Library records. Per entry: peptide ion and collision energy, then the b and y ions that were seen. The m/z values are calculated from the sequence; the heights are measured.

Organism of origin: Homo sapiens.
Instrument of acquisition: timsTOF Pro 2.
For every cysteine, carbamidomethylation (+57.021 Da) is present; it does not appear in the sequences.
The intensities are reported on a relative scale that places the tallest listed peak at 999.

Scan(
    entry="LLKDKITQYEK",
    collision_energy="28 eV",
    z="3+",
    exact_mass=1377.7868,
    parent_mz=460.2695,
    peaks={355.270: (359, "b3"), 439.219: (89, "y3"), 455.256: (624, "y7++"), 470.297: (548, "b4"), 512.769: (419, "y8++"), 567.277: (419, "y4"), 576.817: (451, "y9++"), 598.392: (528, "b5"), 616.848: (407, "b10++"), 633.359: (649, "y10++"), 668.325: (999, "y5"), 711.476: (262, "b6"), 781.409: (326, "y6"), 812.524: (322, "b7"), 909.504: (387, "y7"), 1024.531: (375, "y8"), 1103.646: (379, "b9")}
)

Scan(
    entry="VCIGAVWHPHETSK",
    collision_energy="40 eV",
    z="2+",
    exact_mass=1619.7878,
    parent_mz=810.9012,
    peaks={430.212: (999, "b4"), 600.317: (288, "b6"), 601.294: (613, "y5"), 698.347: (726, "y6"), 835.406: (741, "y7"), 923.456: (386, "b8"), 1021.485: (386, "y8"), 1248.612: (764, "y11"), 1361.696: (477, "y12")}
)

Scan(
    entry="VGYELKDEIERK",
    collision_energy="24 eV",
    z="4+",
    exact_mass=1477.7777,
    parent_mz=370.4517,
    peaks={273.174: (305, "y4++"), 303.214: (331, "y2"), 395.209: (658, "y6++"), 432.257: (445, "y3"), 459.256: (668, "y7++"), 515.798: (513, "y8++"), 524.271: (481, "b9++"), 545.341: (999, "y4"), 580.320: (450, "y9++"), 666.843: (611, "b11++"), 674.383: (269, "y5"), 789.410: (559, "y6"), 917.505: (662, "y7")}
)

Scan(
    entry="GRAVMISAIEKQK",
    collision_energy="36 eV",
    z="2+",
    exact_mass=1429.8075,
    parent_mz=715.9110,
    peaks={275.171: (999, "y2"), 403.266: (550, "y3"), 515.276: (782, "b5"), 628.360: (713, "b6"), 645.393: (225, "y5"), 715.392: (960, "b7"), 716.430: (906, "y6"), 786.429: (689, "b8"), 803.462: (217, "y7"), 899.513: (565, "b9"), 916.546: (294, "y8"), 1028.556: (488, "b10"), 1047.587: (511, "y9"), 1156.651: (434, "b11"), 1217.692: (480, "y11"), 1284.709: (294, "b12")}
)

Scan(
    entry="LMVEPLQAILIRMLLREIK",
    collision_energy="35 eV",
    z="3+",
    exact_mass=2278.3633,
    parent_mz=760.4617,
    peaks={245.132: (378, "b2"), 344.200: (111, "b3"), 473.243: (164, "b4"), 642.913: (221, "y10++"), 658.425: (118, "y5"), 699.455: (145, "y11++"), 799.003: (173, "y13++"), 855.545: (262, "y14++"), 904.071: (999, "y15++"), 968.592: (278, "y16++"), 995.559: (109, "b9"), 1018.127: (455, "y17++"), 1067.136: (136, "b18++"), 1083.647: (243, "y18++")}
)

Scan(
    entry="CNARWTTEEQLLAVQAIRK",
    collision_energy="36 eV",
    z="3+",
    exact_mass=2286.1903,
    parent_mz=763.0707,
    peaks={275.081: (454, "b2"), 303.214: (733, "y2"), 308.200: (987, "y5++"), 449.795: (460, "y8++"), 487.335: (170, "y4"), 506.337: (690, "y9++"), 510.222: (509, "b8++"), 574.743: (678, "b9++"), 615.394: (666, "y5"), 634.888: (520, "y11++"), 638.772: (939, "b10++"), 695.314: (999, "b11++"), 714.462: (188, "y6"), 749.933: (775, "y13++"), 751.856: (763, "b12++"), 785.499: (793, "y7"), 787.375: (787, "b13++"), 890.394: (297, "b7"), 898.583: (357, "y8"), 936.457: (309, "b16++"), 992.999: (133, "b17++"), 1011.667: (424, "y9"), 1019.436: (164, "b8"), 1139.726: (442, "y10"), 1148.479: (484, "b9"), 1276.537: (406, "b10"), 1389.622: (478, "b11")}
)

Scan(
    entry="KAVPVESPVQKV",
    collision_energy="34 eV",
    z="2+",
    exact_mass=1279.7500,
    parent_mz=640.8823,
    peaks={299.208: (502, "b3"), 374.240: (342, "y3"), 570.361: (333, "y5"), 624.372: (438, "b6"), 657.393: (538, "y6"), 711.404: (392, "b7"), 808.456: (310, "b8"), 907.525: (620, "b9"), 982.557: (999, "y9"), 1035.583: (520, "b10"), 1081.625: (306, "y10"), 1152.662: (210, "y11"), 1163.678: (251, "b11")}
)

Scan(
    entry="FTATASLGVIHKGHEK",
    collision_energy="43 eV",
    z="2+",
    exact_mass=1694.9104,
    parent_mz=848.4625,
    peaks={413.214: (535, "y3"), 421.208: (347, "b4"), 470.236: (515, "y4"), 579.277: (347, "b6"), 598.331: (464, "y5"), 692.361: (606, "b7"), 735.390: (331, "y6"), 848.451: (377, "b9"), 848.474: (999, "y7"), 947.542: (398, "y8"), 961.535: (464, "b10"), 1004.564: (219, "y9"), 1098.594: (56, "b11"), 1117.648: (168, "y10"), 1204.680: (336, "y11"), 1275.717: (362, "y12"), 1376.765: (398, "y13"), 1447.802: (250, "y14")}
)

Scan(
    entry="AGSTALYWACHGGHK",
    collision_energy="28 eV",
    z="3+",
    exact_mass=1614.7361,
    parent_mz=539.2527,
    peaks={284.172: (687, "y2"), 317.146: (531, "b4"), 383.674: (663, "y7++"), 398.215: (356, "y4"), 476.714: (702, "y8++"), 501.267: (112, "b6"), 535.274: (921, "y5"), 558.246: (999, "y9++"), 614.788: (541, "y10++"), 650.306: (351, "y11++"), 695.304: (380, "y6"), 700.830: (497, "y12++"), 744.346: (848, "y13++"), 766.341: (819, "y7"), 772.857: (570, "y14++"), 850.409: (565, "b8"), 952.421: (590, "y8"), 1115.484: (482, "y9"), 1299.605: (288, "y11")}
)